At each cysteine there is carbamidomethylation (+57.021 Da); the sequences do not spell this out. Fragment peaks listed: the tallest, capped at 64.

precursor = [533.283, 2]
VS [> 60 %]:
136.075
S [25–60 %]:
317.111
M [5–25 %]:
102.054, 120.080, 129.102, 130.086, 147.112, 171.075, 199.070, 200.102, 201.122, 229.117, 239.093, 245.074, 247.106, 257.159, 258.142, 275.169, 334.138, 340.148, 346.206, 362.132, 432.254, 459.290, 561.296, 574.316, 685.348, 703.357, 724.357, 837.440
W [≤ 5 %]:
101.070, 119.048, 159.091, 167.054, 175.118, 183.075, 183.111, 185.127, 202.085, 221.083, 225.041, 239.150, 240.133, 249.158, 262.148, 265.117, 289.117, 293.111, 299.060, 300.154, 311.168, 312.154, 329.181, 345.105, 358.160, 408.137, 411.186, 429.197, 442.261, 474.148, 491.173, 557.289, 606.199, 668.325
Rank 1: EVLYEGLSR 98%
Modifications: none | Calculated monoisotopic mass: 1064.5502 Da | Share of listed intensity explained: 39% | Bonds covered: 6 of 8 | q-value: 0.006 | Observed mass: 1064.551 Da
Peak annotations: {"102.05": "a1", "136.08": "imm Y", "175.12": "y1", "201.12": "a2", "229.12": "b2", "240.13": "internal-GLS-H2O", "258.14": "internal-GLS", "262.15": "y2", "300.15": "internal-EGL", "432.25": "y4", "561.30": "y5", "724.36": "y6", "837.44": "y7"}

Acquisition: Digestion of the proteins employed trypsin. The mass spectrometer used for acquisition was Q Exactive HF-X.